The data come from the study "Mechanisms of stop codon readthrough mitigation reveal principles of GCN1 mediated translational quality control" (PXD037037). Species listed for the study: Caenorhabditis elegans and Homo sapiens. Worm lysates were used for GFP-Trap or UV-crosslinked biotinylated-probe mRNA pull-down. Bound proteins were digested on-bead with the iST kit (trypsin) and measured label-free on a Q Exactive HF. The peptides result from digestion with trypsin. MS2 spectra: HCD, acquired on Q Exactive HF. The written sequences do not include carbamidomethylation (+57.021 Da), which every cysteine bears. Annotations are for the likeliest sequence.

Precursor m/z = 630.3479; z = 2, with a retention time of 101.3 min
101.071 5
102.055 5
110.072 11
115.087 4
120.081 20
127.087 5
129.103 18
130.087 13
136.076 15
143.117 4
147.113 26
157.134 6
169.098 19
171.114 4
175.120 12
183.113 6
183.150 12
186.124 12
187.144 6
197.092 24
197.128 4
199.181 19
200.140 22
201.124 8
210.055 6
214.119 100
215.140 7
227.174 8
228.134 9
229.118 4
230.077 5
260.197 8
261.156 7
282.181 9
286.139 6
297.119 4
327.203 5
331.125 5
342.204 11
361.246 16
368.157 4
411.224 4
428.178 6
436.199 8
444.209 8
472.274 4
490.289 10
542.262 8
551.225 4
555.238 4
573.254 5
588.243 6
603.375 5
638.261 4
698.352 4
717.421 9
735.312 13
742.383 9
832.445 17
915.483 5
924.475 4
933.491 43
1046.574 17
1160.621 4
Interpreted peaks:
102.055: E immonium
129.103: y1-H2O
130.087: y1-NH3
147.113: y1
186.124: a2
187.144: internal-IT-CO
197.092: b2-NH3
197.128: internal-IT-H2O
200.140: internal-NI-CO
214.119: b2
215.140: internal-IT
228.134: internal-NI
230.077: internal-DN
260.197: y2
327.203: b3
331.125: internal-TDN
361.246: y3
411.224: b4-NH3
444.209: internal-NITD
472.274: y4-H2O
490.289: y4
603.375: y5
717.421: y6
832.445: y7
915.483: y8-H2O
933.491: y8
1046.574: y9
1160.621: y10
Top candidate: VNITDNLETLK
Estimated confidence: confident, 99%
Alternatives: none close
PTMs: none
Theoretical neutral mass: 1258.6769 Da
Mass error: +3.5 ppm
Cleavages seen: 10 of 10
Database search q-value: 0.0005
Source protein: COX assembly mitochondrial protein (CELE_F01F1.2, Q19093)
Organism: Caenorhabditis elegans
Observed mass: 1258.681 Da
Order not fixed by the main ion series: none